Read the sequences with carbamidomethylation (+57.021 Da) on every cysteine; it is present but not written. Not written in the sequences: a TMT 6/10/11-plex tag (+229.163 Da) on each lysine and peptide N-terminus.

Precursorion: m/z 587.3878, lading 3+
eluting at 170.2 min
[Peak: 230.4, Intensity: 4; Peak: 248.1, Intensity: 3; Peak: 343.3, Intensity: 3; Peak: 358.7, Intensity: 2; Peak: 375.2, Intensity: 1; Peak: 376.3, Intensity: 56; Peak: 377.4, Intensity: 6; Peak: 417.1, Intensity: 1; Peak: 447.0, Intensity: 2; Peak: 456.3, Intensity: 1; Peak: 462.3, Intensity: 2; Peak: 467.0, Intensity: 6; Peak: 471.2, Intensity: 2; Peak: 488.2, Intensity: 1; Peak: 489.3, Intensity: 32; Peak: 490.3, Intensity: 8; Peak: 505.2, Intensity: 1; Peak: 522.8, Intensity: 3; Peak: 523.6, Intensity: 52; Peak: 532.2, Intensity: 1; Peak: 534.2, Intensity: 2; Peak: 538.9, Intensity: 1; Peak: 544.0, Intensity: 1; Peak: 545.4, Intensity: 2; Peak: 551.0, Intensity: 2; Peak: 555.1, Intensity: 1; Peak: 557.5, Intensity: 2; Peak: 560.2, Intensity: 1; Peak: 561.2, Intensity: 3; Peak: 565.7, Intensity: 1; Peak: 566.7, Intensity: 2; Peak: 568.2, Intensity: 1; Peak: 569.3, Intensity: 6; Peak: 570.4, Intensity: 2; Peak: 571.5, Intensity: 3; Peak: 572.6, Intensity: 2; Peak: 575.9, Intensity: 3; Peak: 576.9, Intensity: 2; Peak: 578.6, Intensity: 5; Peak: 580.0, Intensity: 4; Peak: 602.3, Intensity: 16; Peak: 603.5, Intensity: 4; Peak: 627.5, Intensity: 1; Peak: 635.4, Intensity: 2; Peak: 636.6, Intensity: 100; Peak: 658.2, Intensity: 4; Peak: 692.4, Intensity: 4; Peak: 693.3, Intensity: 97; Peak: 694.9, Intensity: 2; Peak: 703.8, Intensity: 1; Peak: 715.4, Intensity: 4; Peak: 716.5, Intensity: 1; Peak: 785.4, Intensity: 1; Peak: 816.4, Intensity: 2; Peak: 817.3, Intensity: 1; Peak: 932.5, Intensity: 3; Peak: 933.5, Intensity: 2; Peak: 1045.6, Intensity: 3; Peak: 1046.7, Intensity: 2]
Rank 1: IIGNSAFLLILK
Estimated confidence: 0.99
Alternatives: none
Chemical formula: C79[13C]8H148N16[15N]2O19; Theoretical neutral mass: 1759.1377 Da; Error: +2.2 ppm; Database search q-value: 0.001; Protein: Alpha-mannosidase 2 (MAN2A1, Q16706); Location: 598-609; Species: Homo sapiens; Measured neutral mass: 1759.142 Da
Explained peaks:
y1: 376.3
y2: 489.3
y3: 602.3
y4: 715.4
b1: 343.3
b6: 785.4
b7: 932.5
b8: 1045.6
b9 2+: 580.0
b10 2+: 636.6
b11 2+: 693.3
y2-H2O: 471.2
b8 2+ or y7 2+: 523.6
y1 isotope: 377.4
y2 isotope: 490.3
y3 isotope: 603.5
y4 isotope: 716.5
b7 isotope: 933.5

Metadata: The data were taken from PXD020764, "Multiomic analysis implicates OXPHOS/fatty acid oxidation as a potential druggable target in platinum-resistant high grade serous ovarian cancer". Sample species: Homo sapiens. The sample: material: cells; health: high grade serous ovarian cancer; extract: acetyl-lysine peptide enrichment (acetylome); multiplexed conditions: cell line pairs (platinum-sensitive and resistant), carboplatin 8 h, 24 h or vehicle, plus bridge channel. Digestion was done with trypsin. Mass spectrometer: Orbitrap Fusion. Fragmentation method: CID. Expect fragment mass errors of up to 0.5 m/z.